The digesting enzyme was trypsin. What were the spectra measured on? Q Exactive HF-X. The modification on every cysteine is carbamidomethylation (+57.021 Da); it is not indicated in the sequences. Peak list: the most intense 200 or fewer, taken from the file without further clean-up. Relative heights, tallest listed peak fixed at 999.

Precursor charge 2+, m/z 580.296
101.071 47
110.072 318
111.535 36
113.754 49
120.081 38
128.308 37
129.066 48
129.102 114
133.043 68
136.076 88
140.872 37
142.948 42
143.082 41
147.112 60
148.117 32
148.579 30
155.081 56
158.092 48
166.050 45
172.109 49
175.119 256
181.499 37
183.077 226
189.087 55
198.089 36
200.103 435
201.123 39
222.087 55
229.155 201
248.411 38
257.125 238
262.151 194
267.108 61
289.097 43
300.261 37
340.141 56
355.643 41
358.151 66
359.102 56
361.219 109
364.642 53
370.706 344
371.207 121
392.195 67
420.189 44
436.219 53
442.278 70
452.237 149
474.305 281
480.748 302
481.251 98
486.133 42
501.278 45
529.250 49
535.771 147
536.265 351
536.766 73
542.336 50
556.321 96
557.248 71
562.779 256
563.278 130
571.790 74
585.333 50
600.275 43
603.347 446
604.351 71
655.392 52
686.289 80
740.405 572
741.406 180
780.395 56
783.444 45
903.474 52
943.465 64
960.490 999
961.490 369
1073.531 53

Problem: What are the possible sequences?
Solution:
- AQGYHELVSR, probability 0.99

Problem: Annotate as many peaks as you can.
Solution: 101.071 = imm(Q) | 110.072 = imm(H) | 136.076 = imm(Y) | 158.092 = y1-NH3 | 172.109 = a2 | 175.119 = y1 | 183.077 = b2-NH3 | 200.103 = b2 | 257.125 = b3 | 262.151 = y2 | 267.108 = int. HE | 358.151 = int. GYH | 361.219 = y3 | 370.706 = y6^2 | 371.207 = y6^2+i | 392.195 = a4 | 420.189 = b4 | 452.237 = y7^2 | 474.305 = y4 | 480.748 = y8^2 | 481.251 = y8^2+i | 529.250 = a5 | 535.771 = y9-H2O^2 | 536.265 = y9-NH3^2 | 536.766 = y9-NH3^2+i | 557.248 = b5 | 585.333 = y5-H2O | 603.347 = y5 | 604.351 = y5+i | 686.289 = b6 | 740.405 = y6 | 741.406 = y6+i | 903.474 = y7 | 943.465 = y8-NH3 | 960.490 = y8 | 961.490 = y8+i

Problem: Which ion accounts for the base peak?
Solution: It is y8 at m/z 960.490: the last 8 residues (GYHELVSR), charge 1+.